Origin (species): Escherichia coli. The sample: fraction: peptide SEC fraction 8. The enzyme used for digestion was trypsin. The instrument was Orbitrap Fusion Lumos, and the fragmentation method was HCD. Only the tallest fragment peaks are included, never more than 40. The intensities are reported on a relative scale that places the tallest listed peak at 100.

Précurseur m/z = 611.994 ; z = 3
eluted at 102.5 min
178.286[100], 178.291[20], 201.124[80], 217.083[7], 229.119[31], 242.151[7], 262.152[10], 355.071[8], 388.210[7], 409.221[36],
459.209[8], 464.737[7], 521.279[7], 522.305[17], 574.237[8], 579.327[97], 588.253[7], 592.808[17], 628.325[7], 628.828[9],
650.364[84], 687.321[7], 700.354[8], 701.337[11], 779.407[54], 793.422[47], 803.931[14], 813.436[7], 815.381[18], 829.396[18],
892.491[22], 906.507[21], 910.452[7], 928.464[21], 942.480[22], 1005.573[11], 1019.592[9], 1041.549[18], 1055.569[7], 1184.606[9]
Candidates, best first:
* DLSEELQILE(me)AGLFSR: 85%
* anything else: 15%
Elemental formula: C81H132N20O28
Matched intensity: 61%
Precursor neutral mass: 1832.960 Da
Stretches of unproven order: D1-L2, S3-E5, S15-R16
Peaks accounted for:
178.286[100] "?", 178.291[20] "?", 201.124[80] "a2+", 217.083[7] "internal SE", 229.119[31] "b2+", 242.151[7] "internal LQ", 262.152[10] "y2+", 355.071[8] "?", 388.210[7] "y7-H2O++", 409.221[36] "y3+",
459.209[8] "internal LSEE", 464.737[7] "?", 521.279[7] "?", 522.305[17] "y4+", 574.237[8] "b5+", 579.327[97] "y5+", 588.253[7] "?", 592.808[17] "?", 628.325[7] "?", 628.828[9] "?",
650.364[84] "y6+", 687.321[7] "b6+", 700.354[8] "?", 701.337[11] "?", 779.407[54] "?", 793.422[47] "y7+", 803.931[14] "?", 813.436[7] "?", 815.381[18] "b7+", 829.396[18] "?",
892.491[22] "?", 906.507[21] "y8+", 910.452[7] "b8-H2O+", 928.464[21] "b8+", 942.480[22] "?", 1005.573[11] "?", 1019.592[9] "y9+", 1041.549[18] "b9+", 1055.569[7] "?", 1184.606[9] "b10+"